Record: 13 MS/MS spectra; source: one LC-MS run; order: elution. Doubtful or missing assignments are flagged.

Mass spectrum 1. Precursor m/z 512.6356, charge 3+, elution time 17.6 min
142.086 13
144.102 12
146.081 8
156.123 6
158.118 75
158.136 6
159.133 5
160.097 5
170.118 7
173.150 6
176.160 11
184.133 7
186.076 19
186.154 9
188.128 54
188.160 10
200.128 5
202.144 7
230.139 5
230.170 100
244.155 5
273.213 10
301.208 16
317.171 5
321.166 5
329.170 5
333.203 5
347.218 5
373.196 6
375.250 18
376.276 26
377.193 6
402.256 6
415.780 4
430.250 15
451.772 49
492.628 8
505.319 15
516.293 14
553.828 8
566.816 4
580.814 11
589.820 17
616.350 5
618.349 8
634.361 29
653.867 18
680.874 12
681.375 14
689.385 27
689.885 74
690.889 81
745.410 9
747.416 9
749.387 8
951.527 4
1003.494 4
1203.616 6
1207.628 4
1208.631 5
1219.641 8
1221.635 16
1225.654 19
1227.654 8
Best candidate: [TMT6plex]-AQ[Deamidated]K[TMT6plex]DEEK[TMT6plex]
Chance of being right: 99%
Could also be: n/a
Chemical formula: C58[13C]12H117N12[15N]3O22
Protein match: Tropomyosin alpha-1 chain (Tpm1, P58771)
Protein positions: 134-140
Fragment ions: 230.170 -> intact tag, 451.772 -> b4 2+, 634.361 -> y3, 376.276 -> y1, 301.208 -> b1, 505.319 -> y2, 430.250 -> b2, 516.293 -> b5 2+, 580.814 -> b6 2+, 273.213 -> a1, 749.387 -> y4, 553.828 -> y5 2+, 618.349 -> y6 2+, 402.256 -> a2, 616.350 -> y3-H2O, 244.155 -> y2-H2O 2+

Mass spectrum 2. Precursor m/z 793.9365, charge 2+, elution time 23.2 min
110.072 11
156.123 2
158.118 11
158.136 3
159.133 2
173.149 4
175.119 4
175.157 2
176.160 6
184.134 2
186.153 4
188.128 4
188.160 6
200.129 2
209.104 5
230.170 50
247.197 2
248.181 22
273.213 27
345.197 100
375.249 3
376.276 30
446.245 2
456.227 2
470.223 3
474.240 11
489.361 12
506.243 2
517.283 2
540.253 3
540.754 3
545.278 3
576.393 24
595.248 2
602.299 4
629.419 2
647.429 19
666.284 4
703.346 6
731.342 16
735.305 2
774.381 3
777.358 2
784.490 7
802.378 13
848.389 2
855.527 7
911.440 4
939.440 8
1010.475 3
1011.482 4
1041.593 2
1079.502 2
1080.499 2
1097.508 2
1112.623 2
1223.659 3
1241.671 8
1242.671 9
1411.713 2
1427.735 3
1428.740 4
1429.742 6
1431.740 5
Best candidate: [TMT6plex]-N[Deamidated]EAGEAHASIK[TMT6plex] via the M+1 peak
Chance of being right: 90%
Could also be: n/a
Chemical formula: C62[13C]8H114N16[15N]2O23
Protein match: Myosin-binding protein C, slow-type (Mybpc1, A0A571BEN1)
Protein positions: 590-600
Fragment ions: 345.197 -> b1, 230.170 -> intact tag, 376.276 -> y1, 576.393 -> y3, 647.429 -> y4, 731.342 -> b5, 802.378 -> b6, 489.361 -> y2, 474.240 -> b2, 110.072 -> immonium H, 1242.671 -> y10 iso1, 939.440 -> b7, 1241.671 -> y10, 784.490 -> y5, 855.527 -> y6, 703.346 -> a5, 209.104 -> AH internal, 911.440 -> a7, 602.299 -> b4, 1011.482 -> b8 iso1, 545.278 -> b3, 470.223 -> b7 2+, 1010.475 -> b8, 774.381 -> a6, 540.754 -> b9-H2O 2+ iso1, 540.253 -> b9-H2O 2+, 1223.659 -> y10-H2O, 1112.623 -> y9, 456.227 -> b2-H2O, 517.283 -> a3, 446.245 -> a2, 1097.508 -> b9, 1080.499 -> b9-H2O iso1, 1079.502 -> b9-H2O, 629.419 -> y4-H2O, 1041.593 -> y8

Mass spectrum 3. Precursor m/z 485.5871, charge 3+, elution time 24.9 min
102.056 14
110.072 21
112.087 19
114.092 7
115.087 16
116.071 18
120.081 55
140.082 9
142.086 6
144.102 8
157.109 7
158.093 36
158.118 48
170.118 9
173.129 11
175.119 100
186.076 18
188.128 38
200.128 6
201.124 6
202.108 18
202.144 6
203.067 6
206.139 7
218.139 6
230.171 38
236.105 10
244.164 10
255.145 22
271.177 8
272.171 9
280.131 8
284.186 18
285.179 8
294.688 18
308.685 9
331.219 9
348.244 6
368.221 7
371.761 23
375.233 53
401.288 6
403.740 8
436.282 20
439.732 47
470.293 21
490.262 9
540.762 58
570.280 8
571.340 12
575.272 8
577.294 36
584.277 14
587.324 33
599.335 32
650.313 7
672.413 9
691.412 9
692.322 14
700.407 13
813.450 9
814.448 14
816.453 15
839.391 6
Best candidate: [TMT6plex]-TREFDSDSLR
Chance of being right: 99%
Could also be: n/a
Chemical formula: C58[13C]4H100N17[15N]O22
Protein match: Ankyrin-3 (Ank3, G5E8K5)
Protein positions: 953-962
Fragment ions: 175.119 -> y1, 540.762 -> b7 2+, 120.081 -> immonium F, 375.233 -> y3, 439.732 -> b5 2+, 230.171 -> intact tag, 577.294 -> y5, 158.093 -> y1-NH3, 599.335 -> b3-NH3, 470.293 -> b2-NH3, 112.087 -> immonium R-NH3, 692.322 -> y6, 584.277 -> b8 2+, 102.056 -> immonium E, 173.129 -> SL-CO internal, 244.164 -> b2 2+, 490.262 -> y4, 331.219 -> b1, 308.685 -> b3 2+, 575.272 -> b8-H2O 2+, 271.177 -> y2-NH3, 157.109 -> y1-H2O, 201.124 -> SL internal, 839.391 -> y7, 203.067 -> DS internal

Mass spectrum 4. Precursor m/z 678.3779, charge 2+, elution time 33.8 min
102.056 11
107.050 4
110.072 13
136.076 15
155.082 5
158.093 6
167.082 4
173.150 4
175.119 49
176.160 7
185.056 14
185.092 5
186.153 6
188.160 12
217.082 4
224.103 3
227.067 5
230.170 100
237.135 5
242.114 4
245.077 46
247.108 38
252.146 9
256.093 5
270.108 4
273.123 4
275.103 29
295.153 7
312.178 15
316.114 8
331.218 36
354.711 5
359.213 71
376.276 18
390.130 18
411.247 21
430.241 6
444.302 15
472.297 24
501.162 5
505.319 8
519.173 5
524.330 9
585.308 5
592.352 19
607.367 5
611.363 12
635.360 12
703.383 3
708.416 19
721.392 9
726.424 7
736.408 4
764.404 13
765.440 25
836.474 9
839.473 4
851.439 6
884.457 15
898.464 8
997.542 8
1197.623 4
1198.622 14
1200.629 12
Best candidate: none found

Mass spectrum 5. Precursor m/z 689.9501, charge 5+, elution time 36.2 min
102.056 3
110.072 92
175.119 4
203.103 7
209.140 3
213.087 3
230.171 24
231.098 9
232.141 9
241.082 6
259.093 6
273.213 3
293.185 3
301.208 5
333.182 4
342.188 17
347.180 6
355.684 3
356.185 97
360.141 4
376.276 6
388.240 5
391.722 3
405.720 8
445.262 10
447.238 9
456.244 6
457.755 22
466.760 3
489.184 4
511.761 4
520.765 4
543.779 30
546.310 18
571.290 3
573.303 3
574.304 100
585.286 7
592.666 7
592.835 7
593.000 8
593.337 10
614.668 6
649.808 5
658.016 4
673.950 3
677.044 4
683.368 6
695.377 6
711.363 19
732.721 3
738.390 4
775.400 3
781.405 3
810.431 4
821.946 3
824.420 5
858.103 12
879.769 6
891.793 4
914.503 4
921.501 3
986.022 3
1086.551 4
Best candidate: no reliable match

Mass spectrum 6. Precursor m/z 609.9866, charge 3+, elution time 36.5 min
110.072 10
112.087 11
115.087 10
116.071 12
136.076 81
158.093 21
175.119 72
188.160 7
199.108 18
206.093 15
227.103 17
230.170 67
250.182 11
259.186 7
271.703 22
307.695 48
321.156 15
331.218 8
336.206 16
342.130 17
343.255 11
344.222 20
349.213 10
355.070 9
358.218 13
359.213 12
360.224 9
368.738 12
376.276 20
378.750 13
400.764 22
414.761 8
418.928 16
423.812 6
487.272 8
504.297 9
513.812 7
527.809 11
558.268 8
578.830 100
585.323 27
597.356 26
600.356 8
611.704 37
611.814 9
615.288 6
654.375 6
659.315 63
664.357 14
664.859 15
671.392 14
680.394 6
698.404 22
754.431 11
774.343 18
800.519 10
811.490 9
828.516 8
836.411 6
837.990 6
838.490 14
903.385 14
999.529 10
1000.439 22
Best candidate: [TMT6plex]-IRDTLPEDTGYYR
Chance of being right: 99%
Could also be: n/a
Chemical formula: C78[13C]4H127N20[15N]O26
Protein match: Titin (Ttn, A2ASS6)
Protein positions: 33643-33655
Fragment ions: 136.076 -> immonium Y, 175.119 -> y1, 230.170 -> intact tag, 659.315 -> y5, 307.695 -> b3 2+, 585.323 -> b8 2+, 597.356 -> b3-NH3, 698.404 -> b4-NH3, 1000.439 -> y8, 158.093 -> y1-NH3, 199.108 -> PE-CO internal, 774.343 -> y6, 227.103 -> PE internal, 342.130 -> PED internal, 321.156 -> y2-NH3, 664.859 -> b10 2+ iso1, 664.357 -> b10 2+, 903.385 -> y7, 358.218 -> b4 2+, 343.255 -> b1, 112.087 -> immonium R-NH3, 527.809 -> b7 2+, 250.182 -> b2 2+, 800.519 -> a5, 349.213 -> b4-H2O 2+, 811.490 -> b5-NH3, 558.268 -> y4, 414.761 -> b5 2+, 828.516 -> b5

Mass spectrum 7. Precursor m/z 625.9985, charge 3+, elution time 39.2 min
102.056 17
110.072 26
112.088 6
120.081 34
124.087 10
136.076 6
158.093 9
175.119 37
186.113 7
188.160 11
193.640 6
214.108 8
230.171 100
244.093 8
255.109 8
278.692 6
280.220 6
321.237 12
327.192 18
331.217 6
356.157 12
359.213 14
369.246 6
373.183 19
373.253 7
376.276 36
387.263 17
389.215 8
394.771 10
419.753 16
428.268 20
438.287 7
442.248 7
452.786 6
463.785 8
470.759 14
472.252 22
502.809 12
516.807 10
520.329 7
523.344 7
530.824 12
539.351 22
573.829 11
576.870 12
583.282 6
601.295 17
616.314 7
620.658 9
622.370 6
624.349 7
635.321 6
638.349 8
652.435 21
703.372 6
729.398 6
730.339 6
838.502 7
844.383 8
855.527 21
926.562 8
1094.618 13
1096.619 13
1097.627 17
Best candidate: [TMT6plex]-RIGIFSENEEVTD[Dehydrated]R
Chance of being right: 90%
Could also be: n/a
Chemical formula: C78[13C]4H131N22[15N]O27
Protein match: Sarcoplasmic/endoplasmic reticulum calcium ATPase 1 (Atp2a1, Q8R429)
Protein positions: 638-651
Fragment ions: 230.171 -> intact tag, 175.119 -> y1, 120.081 -> immonium F, 539.351 -> b3-NH3, 472.252 -> y4, 652.435 -> b4-NH3, 373.183 -> y3, 102.056 -> immonium E, 601.295 -> y5, 356.157 -> y3-NH3, 573.829 -> b8 2+, 516.807 -> b7 2+, 158.093 -> y1-NH3, 844.383 -> y7, 255.109 -> y2-NH3, 638.349 -> b9 2+, 278.692 -> b3 2+, 112.088 -> immonium R-NH3, 730.339 -> y6, 583.282 -> y5-H2O, 193.640 -> b1 2+

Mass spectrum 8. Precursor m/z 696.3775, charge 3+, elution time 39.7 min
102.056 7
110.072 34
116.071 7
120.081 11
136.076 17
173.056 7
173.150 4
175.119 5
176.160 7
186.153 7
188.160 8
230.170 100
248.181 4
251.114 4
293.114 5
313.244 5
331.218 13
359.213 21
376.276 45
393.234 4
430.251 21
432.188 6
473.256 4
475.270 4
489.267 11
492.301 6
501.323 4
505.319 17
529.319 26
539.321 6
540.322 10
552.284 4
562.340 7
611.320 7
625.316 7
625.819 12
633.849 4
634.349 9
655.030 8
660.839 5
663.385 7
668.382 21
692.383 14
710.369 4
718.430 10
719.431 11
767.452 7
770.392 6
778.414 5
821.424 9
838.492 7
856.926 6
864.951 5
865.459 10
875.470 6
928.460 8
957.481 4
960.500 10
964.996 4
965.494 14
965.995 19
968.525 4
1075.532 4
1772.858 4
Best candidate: [TMT6plex]-EAVYERE[Methyl]EAVYEK[TMT6plex]
Chance of being right: 45%
Could also be: [TMT6plex]-EAVYEREE[Methyl]AVYEK[TMT6plex] [45%]
These differ only in where the modification sits.
Protein match: Titin (Ttn, A2ASS6)
Protein positions: 9941-9953
Fragment ions (best match): 230.170 -> intact tag, 376.276 -> y1, 529.319 -> b3, 668.382 -> y3, 359.213 -> b1, 430.251 -> b2, 136.076 -> immonium Y, 505.319 -> y2, 692.383 -> b4, 331.218 -> a1, 489.267 -> b6 2+, 865.459 -> y12 2+ iso1, 960.500 -> b6-NH3, 821.424 -> b5, 838.492 -> y5, 625.316 -> b8 2+, 767.452 -> y4, 102.056 -> immonium E, 660.839 -> b9 2+, 864.951 -> y12 2+, 633.849 -> y8 2+, 552.284 -> b7-NH3 2+, 710.369 -> b10 2+, 501.323 -> a3

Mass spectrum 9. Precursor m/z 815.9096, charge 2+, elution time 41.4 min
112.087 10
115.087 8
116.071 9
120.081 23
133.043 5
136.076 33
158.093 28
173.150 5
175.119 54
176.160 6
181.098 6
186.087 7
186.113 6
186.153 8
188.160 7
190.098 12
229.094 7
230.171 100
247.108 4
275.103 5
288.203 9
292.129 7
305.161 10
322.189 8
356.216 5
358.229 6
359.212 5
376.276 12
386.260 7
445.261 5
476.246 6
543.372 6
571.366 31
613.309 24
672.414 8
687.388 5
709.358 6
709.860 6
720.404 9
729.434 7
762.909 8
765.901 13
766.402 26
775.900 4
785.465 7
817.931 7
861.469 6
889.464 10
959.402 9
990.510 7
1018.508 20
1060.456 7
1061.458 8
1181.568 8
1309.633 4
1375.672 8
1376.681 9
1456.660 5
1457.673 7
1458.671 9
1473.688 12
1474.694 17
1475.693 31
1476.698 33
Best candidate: [TMT6plex]-LK[Succinyl]TGC[Carbamidomethyl]EYQFR
Chance of being right: 90%
Could also be: n/a
Chemical formula: C69[13C]4H112N17[15N]O22S
Protein match: Titin (Ttn, A2ASS6)
Protein positions: 24094-24103
Fragment ions: 230.171 -> intact tag, 175.119 -> y1, 136.076 -> immonium Y, 571.366 -> b2, 158.093 -> y1-NH3, 613.309 -> y4, 120.081 -> immonium F, 1018.508 -> b6, 305.161 -> y2-NH3, 889.464 -> b5, 112.087 -> immonium R-NH3, 959.402 -> y7, 322.189 -> y2, 672.414 -> b3, 1181.568 -> b7, 1061.458 -> y8 iso1, 1060.456 -> y8, 729.434 -> b4, 990.510 -> a6, 543.372 -> a2, 861.469 -> a5, 133.043 -> immonium C(cam), 1309.633 -> b8

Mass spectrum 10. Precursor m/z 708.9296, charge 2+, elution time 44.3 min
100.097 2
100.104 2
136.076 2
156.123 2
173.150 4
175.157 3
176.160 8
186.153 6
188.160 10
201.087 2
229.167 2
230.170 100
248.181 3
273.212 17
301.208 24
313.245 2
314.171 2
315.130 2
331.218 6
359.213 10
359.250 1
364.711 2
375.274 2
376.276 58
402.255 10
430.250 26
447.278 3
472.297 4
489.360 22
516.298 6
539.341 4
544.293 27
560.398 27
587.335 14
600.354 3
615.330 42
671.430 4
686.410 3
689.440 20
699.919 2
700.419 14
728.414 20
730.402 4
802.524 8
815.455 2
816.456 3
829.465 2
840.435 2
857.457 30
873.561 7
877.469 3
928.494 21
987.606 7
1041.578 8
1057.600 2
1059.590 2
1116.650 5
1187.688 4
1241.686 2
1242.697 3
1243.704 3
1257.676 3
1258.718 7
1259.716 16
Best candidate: [TMT6plex]-AENAIEALK[TMT6plex]
Chance of being right: 99%
Could also be: n/a
Chemical formula: C57[13C]8H111N13[15N]2O19
Fragment ions: 230.170 -> intact tag, 376.276 -> y1, 615.330 -> b4, 857.457 -> b6, 560.398 -> y3, 544.293 -> b3, 430.250 -> b2, 301.208 -> b1, 489.360 -> y2, 928.494 -> b7, 689.440 -> y4, 728.414 -> b5, 273.212 -> a1, 587.335 -> a4, 700.419 -> prec-NH3 2+, 402.255 -> a2, 802.524 -> y5, 1041.578 -> b8, 987.606 -> y7, 873.561 -> y6, 516.298 -> a3, 1116.650 -> y8, 671.430 -> y4-H2O, 829.465 -> a6, 315.130 -> ENA internal, 699.919 -> prec-H2O 2+, 314.171 -> AIE internal, 840.435 -> b6-NH3, 201.087 -> EA internal, 359.250 -> y1-NH3

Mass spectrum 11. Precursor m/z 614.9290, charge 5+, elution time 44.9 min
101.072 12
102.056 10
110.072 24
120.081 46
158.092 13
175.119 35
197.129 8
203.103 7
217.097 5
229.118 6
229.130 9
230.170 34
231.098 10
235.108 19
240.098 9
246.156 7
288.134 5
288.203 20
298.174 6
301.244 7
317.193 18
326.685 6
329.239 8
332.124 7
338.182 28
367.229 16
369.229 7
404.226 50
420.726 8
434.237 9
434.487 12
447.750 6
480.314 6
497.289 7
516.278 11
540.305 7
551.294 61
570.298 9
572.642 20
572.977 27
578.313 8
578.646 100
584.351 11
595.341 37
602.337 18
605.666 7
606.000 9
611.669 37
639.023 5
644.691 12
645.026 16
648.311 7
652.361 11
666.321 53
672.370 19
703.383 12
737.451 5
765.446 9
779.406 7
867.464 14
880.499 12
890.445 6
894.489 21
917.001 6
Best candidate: [TMT6plex]-HLDGIEHTK[TMT6plex]EDVVTEQIDFSAAR via the M+2 peak
Chance of being right: 99%
Could also be: n/a
Chemical formula: C128[13C]8H216N34[15N]2O44
Protein match: PALM2-AKAP2 fusion protein (Pakap, O54931)
Protein positions: 522-544
Fragment ions: 578.646 -> b11 3+, 551.294 -> y5, 666.321 -> y6, 404.226 -> y4, 120.081 -> immonium F, 611.669 -> b12 3+, 595.341 -> b3, 175.119 -> y1, 230.170 -> intact tag, 110.072 -> immonium H, 894.489 -> b6, 235.108 -> FS internal, 602.337 -> K[TMT6plex]ED internal, 317.193 -> y3, 367.229 -> b1, 645.026 -> b13 3+ iso1, 867.464 -> b11 2+, 158.092 -> y1-NH3, 703.383 -> TK[TMT6plex]ED internal, 101.072 -> immonium Q, 644.691 -> b13 3+, 516.278 -> b7 2+, 652.361 -> b4, 102.056 -> immonium E, 231.098 -> TE internal, 765.446 -> b5, 229.130 -> y2-NH3, 779.406 -> y7, 648.311 -> y6-H2O, 203.103 -> TE-CO internal, 540.305 -> b10 3+, 497.289 -> b9 3+, 246.156 -> y2, 447.750 -> b6 2+, 890.445 -> y8-NH3, 480.314 -> b2, 298.174 -> b3 2+, 326.685 -> b4 2+, 229.118 -> LD internal, 917.001 -> b12 2+, 217.097 -> FS-H2O internal, 737.451 -> a5

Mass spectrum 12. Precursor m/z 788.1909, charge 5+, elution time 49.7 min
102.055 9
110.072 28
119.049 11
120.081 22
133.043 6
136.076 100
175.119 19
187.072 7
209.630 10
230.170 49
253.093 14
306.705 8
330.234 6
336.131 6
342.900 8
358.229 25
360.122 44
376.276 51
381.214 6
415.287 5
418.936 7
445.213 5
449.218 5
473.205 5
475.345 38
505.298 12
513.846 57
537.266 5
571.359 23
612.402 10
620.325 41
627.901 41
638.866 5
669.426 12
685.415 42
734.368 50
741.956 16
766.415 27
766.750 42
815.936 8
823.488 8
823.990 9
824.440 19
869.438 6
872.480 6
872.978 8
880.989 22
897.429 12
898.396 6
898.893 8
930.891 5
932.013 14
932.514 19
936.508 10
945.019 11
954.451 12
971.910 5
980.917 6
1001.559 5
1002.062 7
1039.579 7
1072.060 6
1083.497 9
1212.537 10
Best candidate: [TMT6plex]-QFDNYGEEFTM[Oxidation]HDTIGC[Carbamidomethyl]YLDIDK[TMT6plex]GHVK[TMT6plex] via the M+1 peak
Chance of being right: 95%
Could also be: n/a
Chemical formula: C166[13C]12H266N39[15N]3O54S2
Protein match: ATP-dependent RNA helicase DDX1 (Ddx1, Q91VR5)
Protein positions: 178-204
Fragment ions: 136.076 -> immonium Y, 513.846 -> y5 2+, 376.276 -> y1, 734.368 -> b4, 230.170 -> intact tag, 685.415 -> y8 2+, 627.901 -> y7 2+, 620.325 -> b3, 475.345 -> y2, 110.072 -> immonium H, 358.229 -> b1, 571.359 -> y6 2+, 120.081 -> immonium F, 932.514 -> y12 2+ iso1, 741.956 -> y9 2+, 253.093 -> HD internal, 932.013 -> y12 2+, 505.298 -> b2, 897.429 -> b5, 954.451 -> b6, 669.426 -> y4, 1212.537 -> b8, 612.402 -> y3, 102.055 -> immonium E, 1083.497 -> b7, 823.990 -> y10 2+ iso1, 342.900 -> y5 3+, 306.705 -> y3 2+, 823.488 -> y10 2+, 418.936 -> y7 3+, 187.072 -> GE internal, 133.043 -> immonium C(cam), 980.917 -> b14 2+, 869.438 -> a5, 330.234 -> a1, 971.910 -> b14-H2O 2+, 415.287 -> K[TMT6plex]G internal

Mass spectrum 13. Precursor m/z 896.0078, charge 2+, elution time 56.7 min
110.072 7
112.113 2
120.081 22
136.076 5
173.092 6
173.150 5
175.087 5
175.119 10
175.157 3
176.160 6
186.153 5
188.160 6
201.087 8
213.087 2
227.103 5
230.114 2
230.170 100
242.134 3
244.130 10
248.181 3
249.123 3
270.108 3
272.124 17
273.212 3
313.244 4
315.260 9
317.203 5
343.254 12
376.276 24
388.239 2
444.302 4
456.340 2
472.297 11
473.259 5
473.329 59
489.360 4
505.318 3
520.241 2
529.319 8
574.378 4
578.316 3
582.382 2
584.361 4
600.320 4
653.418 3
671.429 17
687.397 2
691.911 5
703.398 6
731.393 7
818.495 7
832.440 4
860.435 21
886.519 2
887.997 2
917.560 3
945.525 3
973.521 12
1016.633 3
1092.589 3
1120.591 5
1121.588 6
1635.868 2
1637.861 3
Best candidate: [TMT6plex]-LEGW[Oxidation]ELFPTPK[TMT6plex]
Chance of being right: 90%
Could also be: n/a
Chemical formula: C80[13C]8H133N15[15N]2O22
Protein match: NADH dehydrogenase [ubiquinone] 1 alpha subcomplex subunit 11 (Ndufa11, Q9D8B4)
Protein positions: 130-140
Fragment ions: 230.170 -> intact tag, 473.329 -> y2, 376.276 -> y1, 120.081 -> immonium F, 860.435 -> b5, 671.429 -> y4, 973.521 -> b6, 343.254 -> b1, 472.297 -> b2, 315.260 -> a1, 529.319 -> b3, 731.393 -> b4, 818.495 -> y5, 1121.588 -> b7 iso1, 703.398 -> a4, 1120.591 -> b7, 444.302 -> a2, 832.440 -> a5, 574.378 -> y3, 945.525 -> a6, 1092.589 -> a7, 653.418 -> y4-H2O

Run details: Sample: Mus musculus. Conditions of this sample: strain: C57BL/6 background; material: tibialis anterior muscle; health: mixed: healthy and Duchenne muscular dystrophy models; time: 16 weeks of age; multiplexed genotypes: wild type, mdx, mdx52 (3 mice each); fraction: IEF fraction 48. Digestion: trypsin. Instrument: Q Exactive (fragmentation by HCD).